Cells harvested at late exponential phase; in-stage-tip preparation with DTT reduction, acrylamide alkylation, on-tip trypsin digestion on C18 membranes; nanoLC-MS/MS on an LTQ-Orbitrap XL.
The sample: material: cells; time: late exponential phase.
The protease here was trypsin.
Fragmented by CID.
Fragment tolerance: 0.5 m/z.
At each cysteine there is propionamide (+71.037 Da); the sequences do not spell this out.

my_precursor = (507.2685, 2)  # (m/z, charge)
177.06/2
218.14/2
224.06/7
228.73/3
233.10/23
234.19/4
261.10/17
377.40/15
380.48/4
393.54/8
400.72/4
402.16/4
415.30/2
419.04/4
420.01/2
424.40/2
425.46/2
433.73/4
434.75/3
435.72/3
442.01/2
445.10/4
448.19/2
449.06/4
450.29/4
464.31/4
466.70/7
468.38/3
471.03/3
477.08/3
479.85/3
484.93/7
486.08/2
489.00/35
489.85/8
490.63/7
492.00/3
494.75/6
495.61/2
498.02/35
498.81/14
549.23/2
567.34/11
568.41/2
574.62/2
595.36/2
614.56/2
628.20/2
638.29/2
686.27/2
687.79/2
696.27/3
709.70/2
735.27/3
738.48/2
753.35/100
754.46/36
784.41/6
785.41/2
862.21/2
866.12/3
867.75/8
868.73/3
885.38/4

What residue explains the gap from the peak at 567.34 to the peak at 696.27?
The observed gap, 128.93, agrees with the residue mass of glutamate (E), 129.04.

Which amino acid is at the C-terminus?
Lysine, K.

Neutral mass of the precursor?
From (m/z − 1.00728) × 2 we get 1012.522 Da.

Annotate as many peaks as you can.
ion	m/z
y4	567.34
y5	696.27
y6	753.35
y6(2+)	377.40
b2	261.10
b6	738.48
y4-H2O	549.23
y6-H2O	735.27
a2	233.10
precursor-H2O(2+)	498.02
y4 13C	568.41
y6 13C	754.46

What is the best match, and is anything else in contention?
FIGEYKEK
Confidence in the match: near certain, 99%

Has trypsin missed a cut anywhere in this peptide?
Missed sites: 1, after K6.